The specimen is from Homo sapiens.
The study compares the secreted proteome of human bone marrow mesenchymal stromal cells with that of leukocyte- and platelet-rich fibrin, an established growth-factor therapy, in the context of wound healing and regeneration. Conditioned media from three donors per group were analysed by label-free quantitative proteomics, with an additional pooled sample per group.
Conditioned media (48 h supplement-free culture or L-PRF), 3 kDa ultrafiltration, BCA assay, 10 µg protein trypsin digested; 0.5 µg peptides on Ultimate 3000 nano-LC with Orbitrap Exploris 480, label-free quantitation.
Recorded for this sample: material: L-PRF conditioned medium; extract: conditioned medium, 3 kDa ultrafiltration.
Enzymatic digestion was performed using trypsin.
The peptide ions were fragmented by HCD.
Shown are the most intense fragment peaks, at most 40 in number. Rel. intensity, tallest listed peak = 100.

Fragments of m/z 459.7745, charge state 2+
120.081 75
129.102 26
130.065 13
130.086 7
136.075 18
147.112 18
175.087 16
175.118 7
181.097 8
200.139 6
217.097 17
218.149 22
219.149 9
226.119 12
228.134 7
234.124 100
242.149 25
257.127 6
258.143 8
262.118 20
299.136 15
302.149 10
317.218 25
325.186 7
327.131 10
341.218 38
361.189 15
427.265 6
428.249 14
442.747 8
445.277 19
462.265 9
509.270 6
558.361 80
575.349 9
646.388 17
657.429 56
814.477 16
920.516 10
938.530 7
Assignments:
147.112  y1 +K
218.149  y2 +A
317.218  y3 +V
445.277  y4 +Q
558.361  y5 +L
657.429  y6 +V
262.118  b2 +NF
361.189  b3 +V
129.102  y1-H2O
130.086  y1-NH3
200.139  y2-H2O
427.265  y4-H2O
428.249  y4-NH3
234.124  a2
228.134  QV internal
242.149  LQ internal
341.218  VLQ internal
120.081  imm F
Best candidate: NFVLQVAK 99%
Monoisotopic mass: 917.5335 Da; Precursor mass error: +1.1 ppm; Intensity explained: 70%; Precursor neutral mass: 917.534 Da; Order taken from the database: N1-F2